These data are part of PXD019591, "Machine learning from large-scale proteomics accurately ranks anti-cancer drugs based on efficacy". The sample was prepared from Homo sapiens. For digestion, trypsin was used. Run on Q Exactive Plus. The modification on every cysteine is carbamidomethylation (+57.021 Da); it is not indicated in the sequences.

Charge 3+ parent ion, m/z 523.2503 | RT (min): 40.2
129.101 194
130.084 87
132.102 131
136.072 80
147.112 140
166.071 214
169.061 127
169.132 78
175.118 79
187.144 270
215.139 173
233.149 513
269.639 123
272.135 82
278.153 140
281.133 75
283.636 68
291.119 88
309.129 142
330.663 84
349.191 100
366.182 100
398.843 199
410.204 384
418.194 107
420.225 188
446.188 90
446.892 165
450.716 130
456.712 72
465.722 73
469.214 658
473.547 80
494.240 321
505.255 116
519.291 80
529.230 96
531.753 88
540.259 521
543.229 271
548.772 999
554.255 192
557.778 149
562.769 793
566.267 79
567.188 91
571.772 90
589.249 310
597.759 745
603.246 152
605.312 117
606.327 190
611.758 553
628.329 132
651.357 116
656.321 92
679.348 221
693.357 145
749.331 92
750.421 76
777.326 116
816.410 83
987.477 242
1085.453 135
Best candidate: DRQS[Phospho]PLHGNHITI [very strong, 99%]
Mods: phosphorylation on S4 | Elemental formula: C63H103N22O23P | Monoisotopic mass: 1566.7304 Da | Intensity explained: 40% | Bonds covered: 7 of 12 | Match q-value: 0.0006 | From protein: Glucocorticoid-induced transcript 1 protein (GLCCI1, Q86VQ1) | Residues: 255-267 | Measured neutral mass: 1566.729 Da | Peptide ends: one end was not made by the enzyme | Stretches of unproven order: D1-R2, Q3-S4, P5-L6, H7-N9
What each peak is: 562.769: b_10-98^2 | 469.214: b_4-98 | 611.758: b_10^2 | 233.149: y_2 | 494.240: b_9-98^2 | 543.229: b_9^2 | 987.477: b_9-98 | 679.348: b_6-98 | 215.139: y_2-18 | 603.246: b_10-17^2 | 309.129: int(HGN) | 1085.453: b_9 | 132.102: y_1 | 777.326: b_6 | 749.331: a_6 | 656.321: int(PLHGNH) | 567.188: b_4 | 446.188: int(HGNH) | 816.410: b_7-98 | 272.135: b_2 | 566.267: b_5-98 | 283.636: b_5-98^2